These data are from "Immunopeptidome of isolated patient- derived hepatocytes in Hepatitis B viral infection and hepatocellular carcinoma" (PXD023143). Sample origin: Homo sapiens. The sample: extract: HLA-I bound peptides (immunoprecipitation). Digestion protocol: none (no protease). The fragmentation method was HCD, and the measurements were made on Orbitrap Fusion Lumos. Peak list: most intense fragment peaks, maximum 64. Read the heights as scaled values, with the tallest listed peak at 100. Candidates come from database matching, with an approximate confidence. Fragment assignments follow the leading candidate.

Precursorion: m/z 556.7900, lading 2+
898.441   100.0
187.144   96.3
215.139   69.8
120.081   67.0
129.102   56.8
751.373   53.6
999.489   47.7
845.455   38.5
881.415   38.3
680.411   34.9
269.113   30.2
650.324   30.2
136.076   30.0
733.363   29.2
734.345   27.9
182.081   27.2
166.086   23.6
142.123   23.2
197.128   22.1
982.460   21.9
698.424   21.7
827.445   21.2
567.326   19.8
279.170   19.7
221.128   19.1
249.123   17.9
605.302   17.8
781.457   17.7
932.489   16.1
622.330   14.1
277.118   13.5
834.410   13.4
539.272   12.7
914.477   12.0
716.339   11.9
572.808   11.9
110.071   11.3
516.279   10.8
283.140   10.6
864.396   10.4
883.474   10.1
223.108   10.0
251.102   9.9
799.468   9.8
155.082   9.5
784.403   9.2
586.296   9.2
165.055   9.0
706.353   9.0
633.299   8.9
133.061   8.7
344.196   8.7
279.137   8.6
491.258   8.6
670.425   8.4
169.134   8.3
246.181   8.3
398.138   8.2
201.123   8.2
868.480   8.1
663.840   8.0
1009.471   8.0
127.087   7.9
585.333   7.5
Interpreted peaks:
166.09 → y1
650.32 → y5
751.37 → y6
898.44 → y7
999.49 → y8
215.14 → b2
277.12 → y2-NH3
633.30 → y5-NH3
733.36 → y6-H2O
734.35 → y6-NH3
881.42 → y7-NH3
982.46 → y8-NH3
197.13 → b2-H2O
344.20 → b3-H2O
187.14 → a2
221.13 → internal TF-CO
249.12 → internal TF
491.26 → internal FTKN
120.08 → imm. F
Peptide matches:
  ITFTKNNQF (0.99)
PTMs: none | Formula: C51H77N13O15 | Theoretical neutral mass: 1111.5662 Da | Precursor error: -0.7 ppm | Share of listed intensity explained: 51% | Bond coverage: 5 of 8 | Residues the ladder does not order: K5-Q8